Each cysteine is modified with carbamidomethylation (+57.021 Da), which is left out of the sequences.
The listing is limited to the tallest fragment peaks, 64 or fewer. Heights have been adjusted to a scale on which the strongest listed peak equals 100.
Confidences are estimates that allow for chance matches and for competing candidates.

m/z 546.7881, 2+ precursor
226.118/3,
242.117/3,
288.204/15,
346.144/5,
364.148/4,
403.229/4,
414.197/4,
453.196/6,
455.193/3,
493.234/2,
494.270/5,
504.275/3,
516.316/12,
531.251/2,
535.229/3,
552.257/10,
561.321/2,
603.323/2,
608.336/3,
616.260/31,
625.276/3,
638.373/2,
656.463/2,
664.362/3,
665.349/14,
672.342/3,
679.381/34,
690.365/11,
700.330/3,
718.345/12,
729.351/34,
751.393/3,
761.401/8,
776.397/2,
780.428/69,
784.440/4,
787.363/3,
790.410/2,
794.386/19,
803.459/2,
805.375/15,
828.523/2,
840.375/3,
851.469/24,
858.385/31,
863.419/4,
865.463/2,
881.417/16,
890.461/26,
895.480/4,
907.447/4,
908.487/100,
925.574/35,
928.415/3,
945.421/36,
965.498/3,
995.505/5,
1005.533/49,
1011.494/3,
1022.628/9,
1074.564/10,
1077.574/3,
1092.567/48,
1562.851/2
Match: SPGATYLDIR, 99%
Modified residues: none | Molecular formula: C48H77N13O16 | Error: +0.5 ppm | Bond coverage: 8 of 9 | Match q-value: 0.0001
Annotated peaks:
226.118/3 [PGA internal],
242.117/3 [b(3)+],
288.204/15 [y(2)+],
346.144/5 [unassigned],
364.148/4 [unassigned],
403.229/4 [y(3)+],
414.197/4 [b(5)+],
453.196/6 [unassigned],
455.193/3 [unassigned],
493.234/2 [TYLD internal],
494.270/5 [y(9)-H2O++],
504.275/3 [unassigned],
516.316/12 [y(4)+],
531.251/2 [unassigned],
535.229/3 [unassigned],
552.257/10 [unassigned],
561.321/2 [unassigned],
603.323/2 [unassigned],
608.336/3 [unassigned],
616.260/31 [unassigned],
625.276/3 [unassigned],
638.373/2 [unassigned],
656.463/2 [unassigned],
664.362/3 [unassigned],
665.349/14 [unassigned],
672.342/3 [b(7)-H2O+],
679.381/34 [y(5)+],
690.365/11 [unassigned],
700.330/3 [unassigned],
718.345/12 [unassigned],
729.351/34 [unassigned],
751.393/3 [unassigned],
761.401/8 [unassigned],
776.397/2 [unassigned],
780.428/69 [y(6)+],
784.440/4 [unassigned],
787.363/3 [b(8)-H2O+],
790.410/2 [unassigned],
794.386/19 [unassigned],
803.459/2 [unassigned],
805.375/15 [b(8)+],
828.523/2 [unassigned],
840.375/3 [unassigned],
851.469/24 [y(7)+],
858.385/31 [unassigned],
863.419/4 [unassigned],
865.463/2 [unassigned],
881.417/16 [unassigned],
890.461/26 [unassigned],
895.480/4 [unassigned],
907.447/4 [unassigned],
908.487/100 [y(8)+],
925.574/35 [unassigned],
928.415/3 [unassigned],
945.421/36 [unassigned],
965.498/3 [unassigned],
995.505/5 [unassigned],
1005.533/49 [y(9)+],
1011.494/3 [unassigned],
1022.628/9 [unassigned],
1074.564/10 [unassigned],
1077.574/3 [unassigned],
1092.567/48 [p+],
1562.851/2 [unassigned]

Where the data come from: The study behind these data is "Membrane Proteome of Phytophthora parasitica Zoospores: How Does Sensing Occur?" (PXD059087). The sample analysed here came from Phytophthora nicotianae. Experimental condition: material: zoospore flagella membrane fraction; time: zoospore stage; medium: V8 liquid medium, then 2% water agar for 7 days, zoospores released in water; extract: membrane-enriched (Mem-PER), SDS-PAGE gel band in-gel tryptic digest. Peptides were generated by digestion with trypsin. For these measurements the instrument was timsTOF Pro.